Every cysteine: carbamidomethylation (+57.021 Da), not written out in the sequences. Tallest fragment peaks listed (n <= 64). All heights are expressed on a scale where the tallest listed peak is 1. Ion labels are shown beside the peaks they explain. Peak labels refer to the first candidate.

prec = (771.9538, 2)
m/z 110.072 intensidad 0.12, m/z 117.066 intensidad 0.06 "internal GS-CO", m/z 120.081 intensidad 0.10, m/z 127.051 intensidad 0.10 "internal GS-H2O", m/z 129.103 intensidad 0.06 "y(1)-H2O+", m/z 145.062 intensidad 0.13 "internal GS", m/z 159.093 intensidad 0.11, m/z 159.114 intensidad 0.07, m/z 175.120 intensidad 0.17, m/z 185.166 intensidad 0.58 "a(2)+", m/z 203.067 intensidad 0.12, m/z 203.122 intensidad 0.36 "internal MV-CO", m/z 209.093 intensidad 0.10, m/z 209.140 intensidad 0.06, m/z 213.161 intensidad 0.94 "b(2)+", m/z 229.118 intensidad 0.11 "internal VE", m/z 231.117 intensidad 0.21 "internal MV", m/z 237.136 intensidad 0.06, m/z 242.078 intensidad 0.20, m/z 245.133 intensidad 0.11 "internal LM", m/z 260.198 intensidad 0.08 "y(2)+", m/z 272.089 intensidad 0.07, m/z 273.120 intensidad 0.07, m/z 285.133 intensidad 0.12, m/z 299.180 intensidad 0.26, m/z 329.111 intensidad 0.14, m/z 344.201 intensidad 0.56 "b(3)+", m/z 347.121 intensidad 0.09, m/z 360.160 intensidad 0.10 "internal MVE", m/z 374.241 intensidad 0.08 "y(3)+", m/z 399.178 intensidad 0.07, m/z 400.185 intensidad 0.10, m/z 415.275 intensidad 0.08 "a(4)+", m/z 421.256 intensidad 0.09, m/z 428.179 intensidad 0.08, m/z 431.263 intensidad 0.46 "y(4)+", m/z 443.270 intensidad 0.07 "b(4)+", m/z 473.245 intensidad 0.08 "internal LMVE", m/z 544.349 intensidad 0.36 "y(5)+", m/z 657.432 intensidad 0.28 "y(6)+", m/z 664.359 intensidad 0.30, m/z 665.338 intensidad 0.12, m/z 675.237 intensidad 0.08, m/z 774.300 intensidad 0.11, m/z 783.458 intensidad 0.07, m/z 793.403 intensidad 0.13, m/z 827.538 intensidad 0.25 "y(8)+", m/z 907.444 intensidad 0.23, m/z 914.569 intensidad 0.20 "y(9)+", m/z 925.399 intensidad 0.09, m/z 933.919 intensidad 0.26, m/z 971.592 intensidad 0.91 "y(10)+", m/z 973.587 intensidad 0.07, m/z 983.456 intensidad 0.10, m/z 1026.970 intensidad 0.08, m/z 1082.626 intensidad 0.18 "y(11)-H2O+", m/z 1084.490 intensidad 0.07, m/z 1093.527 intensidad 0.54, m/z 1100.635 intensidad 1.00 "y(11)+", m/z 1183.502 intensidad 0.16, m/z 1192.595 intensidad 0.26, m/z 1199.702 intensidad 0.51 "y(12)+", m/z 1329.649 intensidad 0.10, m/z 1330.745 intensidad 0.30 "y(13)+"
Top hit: VLMVEGSGLLLGNLK
Match confidence: 99%
Modifications: none; Chemical formula: C69H123N17O20S; Precursor error: +5.1 ppm; Organism: Homo sapiens; Order not fixed by the main ion series: V1-L2, G8-L9, L14-K15

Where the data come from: Sample origin: Homo sapiens. Fragmentation | HCD.